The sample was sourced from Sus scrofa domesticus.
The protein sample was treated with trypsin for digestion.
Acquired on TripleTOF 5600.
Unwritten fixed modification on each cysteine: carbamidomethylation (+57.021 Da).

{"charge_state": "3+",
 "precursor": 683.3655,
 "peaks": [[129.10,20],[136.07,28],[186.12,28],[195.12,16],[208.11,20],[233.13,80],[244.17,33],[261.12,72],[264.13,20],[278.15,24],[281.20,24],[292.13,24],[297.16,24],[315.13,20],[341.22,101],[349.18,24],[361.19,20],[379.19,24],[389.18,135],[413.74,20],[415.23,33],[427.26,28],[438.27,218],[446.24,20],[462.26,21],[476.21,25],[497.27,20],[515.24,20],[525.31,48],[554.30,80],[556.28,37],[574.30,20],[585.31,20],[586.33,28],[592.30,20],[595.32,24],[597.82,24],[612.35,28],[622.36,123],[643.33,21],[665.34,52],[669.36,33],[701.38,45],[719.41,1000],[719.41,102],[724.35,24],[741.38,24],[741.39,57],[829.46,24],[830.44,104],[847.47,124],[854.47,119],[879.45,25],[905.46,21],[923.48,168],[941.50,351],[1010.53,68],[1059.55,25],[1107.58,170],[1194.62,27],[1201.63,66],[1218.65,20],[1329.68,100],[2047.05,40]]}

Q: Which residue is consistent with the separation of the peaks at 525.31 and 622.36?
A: It works out to 97.05, which fits proline (P) (residue mass 97.05).

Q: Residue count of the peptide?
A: Residues: 19.

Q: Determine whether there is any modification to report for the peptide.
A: No, none.

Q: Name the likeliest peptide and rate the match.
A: GKIQGQELSPYQPPSPPPK
Estimated probability: 0.99

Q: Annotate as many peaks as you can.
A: 244.17 y2 | 341.22 y3 | 438.27 y4 | 525.31 y5 | 622.36 y6 | 719.41 y7 | 847.47 y8 | 1010.53 y9 | 1107.58 y10 | 554.30 y10++ | 1194.62 y11 | 597.82 y11++ | 186.12 b2 | 612.35 b6 | 741.39 b7 | 854.47 b8 | 941.50 b9 | 1201.63 b11 | 1329.68 b12 | 665.34 b12++ | 829.46 y8-H2O | 830.44 y8-NH3 | 415.23 y8-H2O++ | 281.20 b3-H2O | 595.32 b6-NH3 | 724.35 b7-NH3 | 923.48 b9-H2O | 462.26 b9-H2O++ | 592.30 b11-H2O++ | 233.13 internal PY-CO | 261.12 internal PY | 264.13 internal YQ-CO | 292.13 internal YQ | 315.13 internal GQE | 389.18 internal PYQ | 136.07 Imm-Y

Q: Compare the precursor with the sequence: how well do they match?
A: The expected m/z is 683.3652, making the error +0.4 ppm.

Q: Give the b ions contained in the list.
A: b2, b6, b7, b8, b9, b11 and b12.

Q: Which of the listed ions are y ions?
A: y2, y3, y4, y5, y6, y7, y8, y9, y10 and y11.